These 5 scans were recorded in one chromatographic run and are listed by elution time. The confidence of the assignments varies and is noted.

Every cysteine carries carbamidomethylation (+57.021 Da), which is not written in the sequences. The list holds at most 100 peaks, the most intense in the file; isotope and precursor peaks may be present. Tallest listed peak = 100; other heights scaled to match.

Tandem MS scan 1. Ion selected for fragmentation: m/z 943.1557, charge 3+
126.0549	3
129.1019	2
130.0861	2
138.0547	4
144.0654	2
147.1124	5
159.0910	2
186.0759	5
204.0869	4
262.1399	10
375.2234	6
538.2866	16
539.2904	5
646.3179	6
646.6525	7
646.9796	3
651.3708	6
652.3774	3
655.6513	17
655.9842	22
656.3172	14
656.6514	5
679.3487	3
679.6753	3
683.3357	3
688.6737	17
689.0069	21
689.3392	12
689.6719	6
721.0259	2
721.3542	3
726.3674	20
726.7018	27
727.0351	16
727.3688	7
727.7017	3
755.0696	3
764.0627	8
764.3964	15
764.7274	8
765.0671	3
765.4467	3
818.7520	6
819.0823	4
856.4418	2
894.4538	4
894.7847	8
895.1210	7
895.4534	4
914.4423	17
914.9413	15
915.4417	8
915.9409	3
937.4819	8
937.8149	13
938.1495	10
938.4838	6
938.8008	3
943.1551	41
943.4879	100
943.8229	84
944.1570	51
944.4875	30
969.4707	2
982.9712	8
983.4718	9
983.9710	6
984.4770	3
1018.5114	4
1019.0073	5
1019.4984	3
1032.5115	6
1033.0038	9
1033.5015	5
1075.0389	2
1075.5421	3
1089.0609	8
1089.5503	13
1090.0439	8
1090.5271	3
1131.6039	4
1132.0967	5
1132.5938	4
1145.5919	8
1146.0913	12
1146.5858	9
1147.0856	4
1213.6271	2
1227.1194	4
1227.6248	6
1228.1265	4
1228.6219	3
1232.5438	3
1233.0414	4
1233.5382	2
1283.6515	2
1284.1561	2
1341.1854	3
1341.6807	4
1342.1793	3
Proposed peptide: MLERSNHVSRTEVSSNHVLIYLDK [probable]
Elemental formula: C121H199N37O39S; Share of listed intensity explained: 55%; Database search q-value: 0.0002; Stretches of unproven order: M1-N16
Fragment assignments: {"129.10": "y1-H2O", "130.09": "y1-NH3", "147.11": "y1", "262.14": "y2", "375.22": "y3", "538.29": "y4", "539.29": "y4+i", "651.37": "y5", "652.38": "y5+i", "914.44": "b16^2", "914.94": "b16^2+i", "915.44": "b16^2+2i", "915.94": "b16^2+3i", "937.48": "prec-NH3^3", "937.81": "prec-NH3^3+i", "938.15": "prec-NH3^3+2i", "938.48": "prec-NH3^3+3i", "943.16": "prec^3", "943.49": "prec^3+i", "943.82": "prec^3+2i", "944.16": "prec^3+3i", "982.97": "b17^2", "983.47": "b17^2+i", "983.97": "b17^2+2i", "984.48": "b17^2+3i", "1032.51": "b18^2", "1089.06": "b19^2", "1145.59": "b20^2", "1146.09": "b20^2+i", "1146.59": "b20^2+2i", "1147.09": "b20^2+3i", "1227.12": "b21^2", "1227.62": "b21^2+i", "1228.13": "b21^2+2i", "1228.62": "b21^2+3i", "1283.65": "b22^2", "1284.16": "b22^2+i", "1341.19": "b23^2", "1341.68": "b23^2+i", "1342.18": "b23^2+2i"}

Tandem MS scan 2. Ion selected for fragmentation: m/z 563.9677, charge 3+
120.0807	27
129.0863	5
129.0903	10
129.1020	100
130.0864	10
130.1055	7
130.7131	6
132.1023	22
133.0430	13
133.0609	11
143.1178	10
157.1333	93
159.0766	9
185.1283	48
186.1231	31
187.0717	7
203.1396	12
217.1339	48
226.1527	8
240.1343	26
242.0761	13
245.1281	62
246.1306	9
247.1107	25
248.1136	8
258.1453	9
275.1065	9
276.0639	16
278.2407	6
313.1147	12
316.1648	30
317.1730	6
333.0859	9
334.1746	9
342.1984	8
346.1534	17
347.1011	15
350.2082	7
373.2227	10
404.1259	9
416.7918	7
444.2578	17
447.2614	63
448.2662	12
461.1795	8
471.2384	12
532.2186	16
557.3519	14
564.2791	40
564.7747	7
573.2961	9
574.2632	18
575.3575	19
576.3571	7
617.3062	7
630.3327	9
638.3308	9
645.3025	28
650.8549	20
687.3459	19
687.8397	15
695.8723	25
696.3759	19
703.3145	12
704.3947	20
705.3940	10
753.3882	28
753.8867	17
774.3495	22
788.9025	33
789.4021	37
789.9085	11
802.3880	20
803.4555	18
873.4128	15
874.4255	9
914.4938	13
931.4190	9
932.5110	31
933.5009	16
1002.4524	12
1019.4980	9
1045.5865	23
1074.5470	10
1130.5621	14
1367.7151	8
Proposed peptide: no peptide assigned

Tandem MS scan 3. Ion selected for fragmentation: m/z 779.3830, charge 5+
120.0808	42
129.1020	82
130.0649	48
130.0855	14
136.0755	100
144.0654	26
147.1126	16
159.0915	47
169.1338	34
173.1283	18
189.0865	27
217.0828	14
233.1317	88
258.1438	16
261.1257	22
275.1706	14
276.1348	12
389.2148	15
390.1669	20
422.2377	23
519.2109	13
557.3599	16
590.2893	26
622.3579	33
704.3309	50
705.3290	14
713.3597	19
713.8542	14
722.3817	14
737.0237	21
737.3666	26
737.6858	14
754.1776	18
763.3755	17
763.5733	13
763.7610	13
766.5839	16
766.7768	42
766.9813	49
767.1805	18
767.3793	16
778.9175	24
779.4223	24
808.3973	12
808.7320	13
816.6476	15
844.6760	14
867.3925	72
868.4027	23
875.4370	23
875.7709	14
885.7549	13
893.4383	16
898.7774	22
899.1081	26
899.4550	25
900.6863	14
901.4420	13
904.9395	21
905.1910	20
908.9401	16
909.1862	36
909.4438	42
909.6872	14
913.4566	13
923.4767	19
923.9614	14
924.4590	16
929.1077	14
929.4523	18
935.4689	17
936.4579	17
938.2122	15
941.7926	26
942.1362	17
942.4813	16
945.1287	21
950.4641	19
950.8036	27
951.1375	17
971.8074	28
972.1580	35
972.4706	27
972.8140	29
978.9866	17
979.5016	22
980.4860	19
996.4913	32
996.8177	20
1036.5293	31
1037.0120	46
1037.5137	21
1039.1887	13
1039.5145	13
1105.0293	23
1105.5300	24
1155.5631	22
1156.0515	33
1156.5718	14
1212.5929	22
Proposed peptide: M[Oxidation]LEEIM[Oxidation]KYEASILTHDSSIRYLQEIYNSNNQK [confident]
Elemental formula: C168H266N44O58S2; Share of listed intensity explained: 36%; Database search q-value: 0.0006; Stretches of unproven order: M1-L2, I5-Y8, A10-I12, H15-D16, S18-E24, S28-N29
Fragment assignments: {"129.10": "y1-H2O", "130.09": "y1-NH3", "136.08": "Y immonium", "147.11": "y1", "233.13": "a2", "258.14": "y2-NH3", "261.13": "b2", "275.17": "y2", "389.21": "y3", "390.17": "b3", "519.21": "b4", "590.29": "y5", "704.33": "y6", "705.33": "y6+i", "737.02": "y18^3", "766.58": "prec-CH4SO^5", "808.40": "y20^3", "808.73": "y20^3+i", "867.39": "y7", "868.40": "y7+i", "898.78": "y23^3", "899.11": "y23^3+i", "935.47": "y15^2", "941.79": "y24^3", "971.81": "b24^3", "978.99": "y16^2", "980.49": "y8", "1105.03": "y18^2", "1105.53": "y18^2+i", "1155.56": "y19^2"}

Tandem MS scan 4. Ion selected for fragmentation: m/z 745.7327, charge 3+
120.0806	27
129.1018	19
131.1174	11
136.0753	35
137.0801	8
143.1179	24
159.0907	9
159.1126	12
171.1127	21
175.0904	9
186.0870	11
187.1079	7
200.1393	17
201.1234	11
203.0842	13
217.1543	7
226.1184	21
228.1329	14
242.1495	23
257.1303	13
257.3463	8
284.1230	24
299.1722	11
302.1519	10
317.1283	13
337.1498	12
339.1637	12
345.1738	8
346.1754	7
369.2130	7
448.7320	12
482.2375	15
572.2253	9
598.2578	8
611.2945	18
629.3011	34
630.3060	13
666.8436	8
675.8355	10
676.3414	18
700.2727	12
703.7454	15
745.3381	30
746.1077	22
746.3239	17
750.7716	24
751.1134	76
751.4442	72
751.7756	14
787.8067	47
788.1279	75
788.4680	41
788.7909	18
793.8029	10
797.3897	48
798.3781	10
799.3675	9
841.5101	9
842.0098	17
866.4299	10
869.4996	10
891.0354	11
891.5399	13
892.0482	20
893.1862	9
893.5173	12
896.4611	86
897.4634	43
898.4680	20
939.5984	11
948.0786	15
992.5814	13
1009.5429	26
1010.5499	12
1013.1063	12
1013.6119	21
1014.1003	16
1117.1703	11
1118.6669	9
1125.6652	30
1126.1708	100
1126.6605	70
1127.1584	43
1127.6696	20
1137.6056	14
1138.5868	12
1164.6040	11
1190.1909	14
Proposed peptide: not identified

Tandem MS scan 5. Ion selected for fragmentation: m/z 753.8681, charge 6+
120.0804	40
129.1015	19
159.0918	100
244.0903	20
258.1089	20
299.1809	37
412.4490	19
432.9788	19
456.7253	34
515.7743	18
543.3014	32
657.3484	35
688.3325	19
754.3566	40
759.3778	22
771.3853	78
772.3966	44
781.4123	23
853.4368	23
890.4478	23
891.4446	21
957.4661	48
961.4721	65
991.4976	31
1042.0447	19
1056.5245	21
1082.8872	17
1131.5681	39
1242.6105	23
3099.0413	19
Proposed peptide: RAAPFNNWMEGAMEDLQDTFIVHTIEEIQGLTTAHEQFK [probable]
Elemental formula: C200H301N53O63S2; Share of listed intensity explained: 65%; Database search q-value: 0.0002; Stretches of unproven order: R1-A3, P4-F5, M9-V22, H23-Q29, G30-L31, H35-K39
Fragment assignments: {"120.08": "F immonium", "129.10": "y1-H2O", "159.09": "W immonium", "244.09": "internal QD", "258.11": "internal EQ", "299.18": "b3", "543.30": "b5", "657.35": "b6", "688.33": "y5", "759.38": "y6", "771.39": "b7", "957.47": "b8", "961.47": "y8", "991.50": "y17^2", "1131.57": "y10", "1242.61": "y11-NH3"}

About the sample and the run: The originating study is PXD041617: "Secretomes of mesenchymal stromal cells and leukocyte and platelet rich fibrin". The sample comes from Homo sapiens. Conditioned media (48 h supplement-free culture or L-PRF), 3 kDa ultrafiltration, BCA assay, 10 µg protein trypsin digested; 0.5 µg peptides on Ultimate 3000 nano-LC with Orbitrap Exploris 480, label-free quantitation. Experimental condition: material: L-PRF conditioned medium; extract: conditioned medium, 3 kDa ultrafiltration. Proteins were proteolysed with trypsin. The data were collected using HCD fragmentation.